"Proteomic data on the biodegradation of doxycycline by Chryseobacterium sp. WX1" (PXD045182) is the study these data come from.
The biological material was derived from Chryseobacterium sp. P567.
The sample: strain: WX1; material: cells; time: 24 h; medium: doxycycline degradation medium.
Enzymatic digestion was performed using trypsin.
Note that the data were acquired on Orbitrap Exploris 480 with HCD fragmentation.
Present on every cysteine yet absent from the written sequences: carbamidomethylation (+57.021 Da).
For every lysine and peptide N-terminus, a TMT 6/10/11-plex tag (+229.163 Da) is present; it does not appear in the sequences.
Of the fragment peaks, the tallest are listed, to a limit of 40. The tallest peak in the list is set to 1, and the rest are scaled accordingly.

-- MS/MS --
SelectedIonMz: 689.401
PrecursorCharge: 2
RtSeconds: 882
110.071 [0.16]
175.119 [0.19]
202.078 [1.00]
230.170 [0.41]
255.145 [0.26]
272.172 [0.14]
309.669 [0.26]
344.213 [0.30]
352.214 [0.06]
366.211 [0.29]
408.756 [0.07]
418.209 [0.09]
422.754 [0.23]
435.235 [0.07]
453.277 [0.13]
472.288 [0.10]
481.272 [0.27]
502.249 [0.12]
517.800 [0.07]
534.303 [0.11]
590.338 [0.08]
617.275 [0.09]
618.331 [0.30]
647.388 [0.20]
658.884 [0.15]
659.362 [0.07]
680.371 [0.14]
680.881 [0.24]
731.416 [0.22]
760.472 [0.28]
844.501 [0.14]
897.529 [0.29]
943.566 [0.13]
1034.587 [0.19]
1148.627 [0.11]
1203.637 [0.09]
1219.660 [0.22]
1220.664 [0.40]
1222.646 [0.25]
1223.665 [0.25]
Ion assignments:
175.119,y1
272.172,y2
435.235,y3
534.303,y4
647.388,y5
760.472,y6
897.529,y7
1034.587,y8
517.800,y8++
344.213,b1
481.272,b2
618.331,b3
731.416,b4
366.211,b4++
844.501,b5
422.754,b5++
943.566,b6
472.288,b6++
255.145,y2-NH3
418.209,y3-NH3
453.277,a2
590.338,a3
110.071,imm(H)
230.170,intact tag
Top candidate: NHHIIVYPR - 0.99
PTMs: only the fixed ones
Elemental formula: C61[13C]4H101N18[15N]O14
Theoretical neutral mass: 1376.7880 Da
Intensity explained: 57%
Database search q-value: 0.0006
Order not shown by the fragments: none